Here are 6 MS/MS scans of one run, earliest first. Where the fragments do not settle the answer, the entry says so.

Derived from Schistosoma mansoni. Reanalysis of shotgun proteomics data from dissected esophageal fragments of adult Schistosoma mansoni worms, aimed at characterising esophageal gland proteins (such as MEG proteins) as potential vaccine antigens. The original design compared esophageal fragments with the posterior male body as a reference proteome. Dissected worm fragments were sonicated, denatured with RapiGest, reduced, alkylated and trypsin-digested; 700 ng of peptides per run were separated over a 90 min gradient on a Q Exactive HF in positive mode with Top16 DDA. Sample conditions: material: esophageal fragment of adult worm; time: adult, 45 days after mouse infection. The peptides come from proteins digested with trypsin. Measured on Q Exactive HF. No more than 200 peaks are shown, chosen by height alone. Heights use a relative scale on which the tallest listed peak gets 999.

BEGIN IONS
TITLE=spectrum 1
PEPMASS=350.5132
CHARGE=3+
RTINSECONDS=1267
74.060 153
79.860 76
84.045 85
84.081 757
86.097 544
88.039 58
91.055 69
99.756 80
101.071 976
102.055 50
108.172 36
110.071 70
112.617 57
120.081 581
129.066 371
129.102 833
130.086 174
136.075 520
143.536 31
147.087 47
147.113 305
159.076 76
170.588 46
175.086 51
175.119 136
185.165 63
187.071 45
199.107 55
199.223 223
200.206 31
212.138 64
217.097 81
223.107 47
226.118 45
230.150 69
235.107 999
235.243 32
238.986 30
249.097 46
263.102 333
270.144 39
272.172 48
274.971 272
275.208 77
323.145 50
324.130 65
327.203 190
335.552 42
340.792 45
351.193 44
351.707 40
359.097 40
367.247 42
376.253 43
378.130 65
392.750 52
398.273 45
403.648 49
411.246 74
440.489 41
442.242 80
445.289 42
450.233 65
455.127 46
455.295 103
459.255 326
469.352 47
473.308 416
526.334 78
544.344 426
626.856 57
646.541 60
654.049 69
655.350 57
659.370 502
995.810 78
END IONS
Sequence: GADFDAPTKK
Est. probability: 99%
Formula: C46H72N12O16; Bonds covered: 7 of 9
Explained peaks: y1++ = 74.060, K-NH3 immonium = 84.081, D immonium = 88.039, a2+ = 101.071, F immonium = 120.081, b2+ = 129.066, y1-H2O+ = 129.102, y1-NH3+ = 130.086, y1+ = 147.113, int APT = 270.144, y2+ = 275.208, int PTK = 327.203, y3+ = 376.253, int DFD = 378.130, y4-H2O+ = 455.295, y4+ = 473.308, y5-H2O+ = 526.334, y5+ = 544.344, y6+ = 659.370

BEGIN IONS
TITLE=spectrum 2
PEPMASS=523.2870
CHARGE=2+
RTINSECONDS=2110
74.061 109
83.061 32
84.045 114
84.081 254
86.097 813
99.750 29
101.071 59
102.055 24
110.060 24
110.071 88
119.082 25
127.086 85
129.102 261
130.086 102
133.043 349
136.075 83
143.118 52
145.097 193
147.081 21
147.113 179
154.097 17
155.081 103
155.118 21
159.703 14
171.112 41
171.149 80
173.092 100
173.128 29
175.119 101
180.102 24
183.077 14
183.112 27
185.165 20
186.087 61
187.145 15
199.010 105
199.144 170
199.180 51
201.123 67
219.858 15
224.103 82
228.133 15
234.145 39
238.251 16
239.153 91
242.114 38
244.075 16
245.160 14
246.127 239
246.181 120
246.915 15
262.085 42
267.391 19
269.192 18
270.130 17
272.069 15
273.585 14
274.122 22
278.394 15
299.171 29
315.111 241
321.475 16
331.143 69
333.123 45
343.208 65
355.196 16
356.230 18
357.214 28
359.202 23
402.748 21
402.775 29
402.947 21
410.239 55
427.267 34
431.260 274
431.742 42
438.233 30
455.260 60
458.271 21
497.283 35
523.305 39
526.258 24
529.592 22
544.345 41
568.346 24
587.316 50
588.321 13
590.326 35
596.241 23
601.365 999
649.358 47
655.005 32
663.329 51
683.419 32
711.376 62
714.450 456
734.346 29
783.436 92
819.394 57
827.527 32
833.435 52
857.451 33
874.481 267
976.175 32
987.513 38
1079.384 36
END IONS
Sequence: VVLM[+15.9949]EVPSR
Est. probability: 85%
Lower-ranked matches: GLPSM[+15.9949]IGNLK - 5%
Formula: C45H80N12O14S; Bonds covered: 6 of 8; Protein match: Eukaryotic translation initiation factor 3 subunit B (A0A3Q0KGE3)
Explained peaks, taking the likeliest candidate: E-H2O immonium = 84.045, L/I immonium = 86.097, E immonium = 102.055, a2+ = 171.149, y1+ = 175.119, b2+ = 199.144, y3+ = 359.202, y4+ = 458.271, y5+ = 587.316, y5+ isotope = 588.321, y6+ = 734.346, y7-CH4SO+ = 783.436
Probably co-isolated: ATC[+57.0215]IGIGQVK [z=2] - y1+ = 147.113, b2+ = 173.092, y2+ = 246.181, b3+ = 333.123, y4+ = 431.260, y5+ = 544.345, y6+ = 601.365, y7+ = 714.450, y8+ = 874.481

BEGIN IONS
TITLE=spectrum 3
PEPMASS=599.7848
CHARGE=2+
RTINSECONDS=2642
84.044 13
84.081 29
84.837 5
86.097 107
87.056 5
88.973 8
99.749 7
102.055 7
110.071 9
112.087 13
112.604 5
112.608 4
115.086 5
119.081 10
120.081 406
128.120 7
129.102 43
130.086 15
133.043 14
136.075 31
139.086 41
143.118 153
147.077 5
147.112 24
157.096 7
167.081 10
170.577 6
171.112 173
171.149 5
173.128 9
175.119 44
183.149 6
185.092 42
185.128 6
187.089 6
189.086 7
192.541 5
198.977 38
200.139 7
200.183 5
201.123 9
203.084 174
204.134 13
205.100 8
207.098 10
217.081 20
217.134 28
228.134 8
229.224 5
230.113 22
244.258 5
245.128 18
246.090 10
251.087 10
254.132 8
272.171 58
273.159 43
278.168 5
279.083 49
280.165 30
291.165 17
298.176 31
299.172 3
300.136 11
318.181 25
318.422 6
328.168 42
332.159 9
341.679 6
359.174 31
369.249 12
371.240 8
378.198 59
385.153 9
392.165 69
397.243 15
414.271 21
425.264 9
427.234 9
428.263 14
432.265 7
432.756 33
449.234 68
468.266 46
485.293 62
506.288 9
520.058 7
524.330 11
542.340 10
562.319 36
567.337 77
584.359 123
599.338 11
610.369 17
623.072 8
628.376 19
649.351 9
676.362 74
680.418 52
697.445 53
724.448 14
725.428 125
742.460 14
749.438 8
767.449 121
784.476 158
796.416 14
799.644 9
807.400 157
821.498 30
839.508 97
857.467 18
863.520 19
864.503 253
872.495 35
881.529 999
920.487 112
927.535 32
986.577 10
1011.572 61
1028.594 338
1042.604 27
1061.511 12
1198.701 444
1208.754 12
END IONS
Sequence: M[+15.9949]MLMNIASSGK
Est. probability: 65%
Lower-ranked matches: MM[+15.9949]LMNIASSGK - 25%
Protein match: Alpha-1,4 glucan phosphorylase (A0A3Q0KNL7)
Explained peaks, taking the likeliest candidate: K-NH3 immonium = 84.081, L/I immonium = 86.097, N immonium = 87.056, y1-H2O+ = 129.102, y1-NH3+ = 130.086, y1+ = 147.112, y2+ = 204.134, a2+ = 251.087, y3-H2O+ = 273.159, b2+ = 279.083, y3+ = 291.165, b3-CH4SO+ = 328.168, y4+ = 378.198, b3+ = 392.165, y5+ = 449.234, y6+ = 562.319, y7+ = 676.362, y8+ = 807.400, y9+ = 920.487

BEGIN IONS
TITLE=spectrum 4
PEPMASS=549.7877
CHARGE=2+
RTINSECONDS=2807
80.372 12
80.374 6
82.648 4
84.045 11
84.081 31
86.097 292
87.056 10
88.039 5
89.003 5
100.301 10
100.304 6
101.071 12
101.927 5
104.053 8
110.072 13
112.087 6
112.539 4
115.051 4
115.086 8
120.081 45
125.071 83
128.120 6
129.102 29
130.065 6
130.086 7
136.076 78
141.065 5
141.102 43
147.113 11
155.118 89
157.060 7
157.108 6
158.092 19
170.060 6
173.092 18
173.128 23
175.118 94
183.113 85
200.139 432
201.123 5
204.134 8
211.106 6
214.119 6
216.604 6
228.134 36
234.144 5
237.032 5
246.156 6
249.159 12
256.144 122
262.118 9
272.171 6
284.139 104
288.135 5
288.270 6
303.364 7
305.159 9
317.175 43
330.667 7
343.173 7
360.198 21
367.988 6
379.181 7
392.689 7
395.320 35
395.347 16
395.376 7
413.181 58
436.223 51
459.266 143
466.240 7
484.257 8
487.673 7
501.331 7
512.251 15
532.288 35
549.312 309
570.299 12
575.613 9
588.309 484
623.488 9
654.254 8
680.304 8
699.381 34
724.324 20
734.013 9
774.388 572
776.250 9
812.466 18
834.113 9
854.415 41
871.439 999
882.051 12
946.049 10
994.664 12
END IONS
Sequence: NIPWEVNAR
Est. probability: 99%
Formula: C49H75N15O14; Bonds covered: 7 of 8; Protein match: Putative nadh-ubiquinone oxidoreductase 42 kD subunit (G4VN60)
Explained peaks: E-H2O immonium = 84.045, L/I immonium = 86.097, a1+ = 87.056, R-NH3 immonium = 112.087, y1-H2O+ = 157.108, y1-NH3+ = 158.092, y1+ = 175.118, a2+ = 200.139, b2-NH3+ = 211.106, int VN = 214.119, b2+ = 228.134, y2+ = 246.156, int PW-CO = 256.144, int PW = 284.139, y3-NH3+ = 343.173, y3+ = 360.198, y6-NH3++ = 379.181, int PWE = 413.181, y7++ = 436.223, y4+ = 459.266, y8-NH3++ = 484.257, int PWEV = 512.251, y5-H2O+ = 570.299, y5+ = 588.309, y6+ = 774.388, y7-NH3+ = 854.415, y7+ = 871.439

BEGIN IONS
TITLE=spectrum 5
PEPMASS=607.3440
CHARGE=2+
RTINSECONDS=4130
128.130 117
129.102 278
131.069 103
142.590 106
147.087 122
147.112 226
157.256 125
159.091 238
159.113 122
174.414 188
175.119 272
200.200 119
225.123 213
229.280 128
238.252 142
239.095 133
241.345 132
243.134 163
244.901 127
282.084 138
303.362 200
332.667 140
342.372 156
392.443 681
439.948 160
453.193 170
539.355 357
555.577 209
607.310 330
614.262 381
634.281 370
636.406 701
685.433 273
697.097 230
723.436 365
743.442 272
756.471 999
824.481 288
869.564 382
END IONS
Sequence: [+42.0106]-SLFTSPPPVVK
Est. probability: 99%
Formula: C58H92N12O16; Bonds covered: 6 of 10
Explained peaks: y1-H2O+ = 129.102, y1+ = 147.112, b2-H2O+ = 225.123, b2+ = 243.134, y5+ = 539.355, y6+ = 636.406, y7+ = 723.436, y8+ = 824.481

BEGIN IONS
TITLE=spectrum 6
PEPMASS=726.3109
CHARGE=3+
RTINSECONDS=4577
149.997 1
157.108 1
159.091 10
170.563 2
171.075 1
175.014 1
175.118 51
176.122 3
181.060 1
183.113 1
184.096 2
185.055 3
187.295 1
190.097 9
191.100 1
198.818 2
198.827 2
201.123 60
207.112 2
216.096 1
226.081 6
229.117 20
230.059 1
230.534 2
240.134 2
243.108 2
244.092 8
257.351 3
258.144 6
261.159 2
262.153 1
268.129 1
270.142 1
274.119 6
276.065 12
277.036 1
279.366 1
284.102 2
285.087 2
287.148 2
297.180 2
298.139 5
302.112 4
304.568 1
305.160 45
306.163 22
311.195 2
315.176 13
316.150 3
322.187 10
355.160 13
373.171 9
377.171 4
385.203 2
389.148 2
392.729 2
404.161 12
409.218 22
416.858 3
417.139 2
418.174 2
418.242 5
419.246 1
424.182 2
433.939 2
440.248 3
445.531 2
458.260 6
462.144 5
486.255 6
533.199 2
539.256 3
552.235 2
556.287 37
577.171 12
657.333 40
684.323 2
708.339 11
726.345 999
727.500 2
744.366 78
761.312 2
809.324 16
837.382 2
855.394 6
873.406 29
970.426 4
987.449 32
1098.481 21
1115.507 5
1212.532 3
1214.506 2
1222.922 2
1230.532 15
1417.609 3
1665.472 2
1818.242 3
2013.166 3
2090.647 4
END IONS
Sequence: DLSGLC[+57.0215]DWDQNESTFSFR
Est. probability: 99%
Formula: C93H133N25O34S; Bonds covered: 15 of 17; Protein match: SPARC_Ca_bdg domain-containing protein (A0A3Q0KSU7)
Explained peaks: y1-H2O+ = 157.108, W immonium = 159.091, y1+ = 175.118, y1+ isotope = 176.122, a2+ = 201.123, int DQ-CO = 216.096, b2+ = 229.117, int LSG-H2O = 240.134, int QN = 243.108, int DQ = 244.092, int LSG = 258.144, int LC[+57.0215] = 274.119, int C[+57.0215]D = 276.065, b3-H2O+ = 298.139, int DW = 302.112, y2-NH3+ = 305.160, y2-NH3+ isotope = 306.163, b3+ = 316.150, y2+ = 322.187, b4-H2O+ = 355.160, b4+ = 373.171, int LC[+57.0215]D = 389.148, y3+ = 409.218, int DWD = 417.139, int SGLC[+57.0215] = 418.174, a5+ = 458.260, int C[+57.0215]DW = 462.144, b5+ = 486.255, y4-NH3+ = 539.256, y4+ = 556.287, int C[+57.0215]DWD = 577.171, y5+ = 657.333, y6+ = 744.366, b7+ = 761.312, y7-H2O+ = 855.394, y7+ = 873.406, y8-NH3+ = 970.426, y8+ = 987.449, y9-NH3+ = 1098.481, y9+ = 1115.507, y10-H2O+ = 1212.532, y10+ = 1230.532